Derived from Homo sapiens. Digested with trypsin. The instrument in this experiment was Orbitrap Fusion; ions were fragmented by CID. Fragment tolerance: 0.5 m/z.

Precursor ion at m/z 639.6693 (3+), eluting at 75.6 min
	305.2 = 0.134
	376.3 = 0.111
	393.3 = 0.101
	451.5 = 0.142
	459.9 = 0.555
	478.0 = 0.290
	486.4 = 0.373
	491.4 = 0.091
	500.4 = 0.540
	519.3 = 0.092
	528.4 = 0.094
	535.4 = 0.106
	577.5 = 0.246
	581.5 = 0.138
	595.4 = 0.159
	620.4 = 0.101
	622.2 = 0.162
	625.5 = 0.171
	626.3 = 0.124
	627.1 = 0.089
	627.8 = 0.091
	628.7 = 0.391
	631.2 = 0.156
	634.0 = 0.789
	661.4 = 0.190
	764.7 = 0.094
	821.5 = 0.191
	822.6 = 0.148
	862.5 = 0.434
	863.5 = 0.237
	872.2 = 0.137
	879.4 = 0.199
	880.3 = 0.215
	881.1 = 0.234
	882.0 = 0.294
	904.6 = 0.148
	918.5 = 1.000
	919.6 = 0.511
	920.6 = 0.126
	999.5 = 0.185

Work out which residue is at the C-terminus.
That is arginine (R).

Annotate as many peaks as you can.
[(918.5, "y_9"), (634.0, "p-H2O³⁺"), (459.9, "y_9²⁺"), (500.4, "b_6²⁺ or y_14³⁺"), (919.6, "y_9 iso1"), (862.5, "b_5"), (628.7, "y_12²⁺"), (577.5, "b_8²⁺"), (863.5, "b_5 iso1"), (821.5, "y_8"), (661.4, "b_3"), (999.5, "b_6"), (872.2, "b_14²⁺"), (535.4, "y_5"), (528.4, "y_10²⁺")]

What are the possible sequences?
[+304.2071]-NLESNHPGQTGGFVR (99%)

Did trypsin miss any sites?
None were missed.

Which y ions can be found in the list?
y5, y8, y9, y10 and y12.

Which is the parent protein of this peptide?
SH3 domain-containing protein 19 (SH3D19, Q5HYK7), residues 304 to 318.